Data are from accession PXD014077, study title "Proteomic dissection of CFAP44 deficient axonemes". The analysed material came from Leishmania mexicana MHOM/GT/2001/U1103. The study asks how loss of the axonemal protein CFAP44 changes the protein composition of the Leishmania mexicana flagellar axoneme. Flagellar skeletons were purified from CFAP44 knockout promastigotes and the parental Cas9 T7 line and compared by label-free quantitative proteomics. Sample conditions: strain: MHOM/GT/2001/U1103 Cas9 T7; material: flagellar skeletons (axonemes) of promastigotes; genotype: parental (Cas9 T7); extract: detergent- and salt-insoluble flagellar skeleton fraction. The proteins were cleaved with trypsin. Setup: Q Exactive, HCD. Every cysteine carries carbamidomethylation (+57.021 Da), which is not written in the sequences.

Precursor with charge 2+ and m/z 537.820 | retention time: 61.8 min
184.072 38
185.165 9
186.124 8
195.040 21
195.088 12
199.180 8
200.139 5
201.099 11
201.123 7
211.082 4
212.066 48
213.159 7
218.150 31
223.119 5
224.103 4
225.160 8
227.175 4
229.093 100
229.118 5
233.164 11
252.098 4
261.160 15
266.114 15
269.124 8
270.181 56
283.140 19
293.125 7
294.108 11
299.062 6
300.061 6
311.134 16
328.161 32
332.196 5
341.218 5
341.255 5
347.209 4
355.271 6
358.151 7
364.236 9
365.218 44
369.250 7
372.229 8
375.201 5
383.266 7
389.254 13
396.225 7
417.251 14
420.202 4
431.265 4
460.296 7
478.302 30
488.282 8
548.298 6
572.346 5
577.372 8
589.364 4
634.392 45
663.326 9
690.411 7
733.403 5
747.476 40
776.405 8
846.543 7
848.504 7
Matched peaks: b2+ at 229.09 | int(VIG) at 270.18 | b2-NH3+ at 212.07 | y6+ at 634.39 | y3+ at 365.22 | y7+ at 747.48 | b3+ at 328.16 | y2+ at 218.15 | y4+ at 478.30 | b3-NH3+ at 311.13 | int(LF) at 261.16 | int(GVLF) at 417.25 | a2+ at 201.10 | int(LF-CO) at 233.16 | int(VI-CO) at 185.17 | y5+ at 577.37 | y2-NH3+ at 201.12 | int(VI) at 213.16 | int(VIGV) at 369.25 | int(IGVL) at 383.27 | y8+ at 846.54 | y2-H2O+ at 200.14 | int(LFA) at 332.20 | b2-H2O+ at 211.08 | int(VLFA) at 431.27 | y3-H2O+ at 347.21
Assignment: NNVIGVLFAK, probability 99%
PTMs: none
Chemical formula: C50H83N13O13
Bonds covered: 7 of 9
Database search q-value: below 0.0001
Source protein: CNNM transmembrane domain-containing protein (LMXM_33_2650, E9B555)
Protein positions: 316-325
Protein's organism: Leishmania mexicana
Measured neutral mass: 1073.625 Da
Order taken from the database: A9-K10